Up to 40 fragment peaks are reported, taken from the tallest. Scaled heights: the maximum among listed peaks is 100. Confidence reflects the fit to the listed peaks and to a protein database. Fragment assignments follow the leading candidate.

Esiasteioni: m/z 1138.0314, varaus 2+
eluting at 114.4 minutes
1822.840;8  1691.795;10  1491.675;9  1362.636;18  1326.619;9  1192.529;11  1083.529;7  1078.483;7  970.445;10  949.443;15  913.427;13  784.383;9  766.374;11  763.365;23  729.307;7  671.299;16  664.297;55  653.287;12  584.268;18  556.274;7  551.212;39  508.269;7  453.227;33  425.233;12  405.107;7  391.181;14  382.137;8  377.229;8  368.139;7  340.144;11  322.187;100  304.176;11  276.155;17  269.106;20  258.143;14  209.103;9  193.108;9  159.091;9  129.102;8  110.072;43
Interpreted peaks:
110.072: imm H
129.102: y1-H2O
159.091: imm W
209.103: int AH
258.143: y2-H2O
269.106: int HM
276.155: y2
304.176: b3-H2O
322.187: b3
340.144: int AHM
391.181: y3
405.107: int C[+57.0215]DE
425.233: a4
453.227: b4
551.212: y4
556.274: a5
584.268: b5
653.287: b6-H2O
664.297: y5
671.299: b6
763.365: y6
766.374: b7-H2O
784.383: b7
913.427: b8
949.443: y7
970.445: b9
1078.483: y8
1083.529: b10
1192.529: y9
1326.619: b12
1362.636: y11
1491.675: y12
1691.795: y14
1822.840: y15
Top candidate: IAHMMSLEGLNEWVLC[+57.0215]DEK
Match probability: 99%
Mods: carbamidomethylation on C16; Elemental formula: C98H155N25O31S3; Monoisotopic mass: 2274.0483 Da; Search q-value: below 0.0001; From protein: Phosphate ABC transporter substrate-binding protein (HCBAA847_0507, A0AAI8QGH7); Location: 247-265; Neutral mass: 2274.048 Da

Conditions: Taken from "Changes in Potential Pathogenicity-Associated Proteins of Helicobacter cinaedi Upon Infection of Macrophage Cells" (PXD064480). Sample organism: Helicobacter cinaedi CCUG 18818 = ATCC BAA-847. The digestion used trypsin. Spectrometer: Q Exactive HF.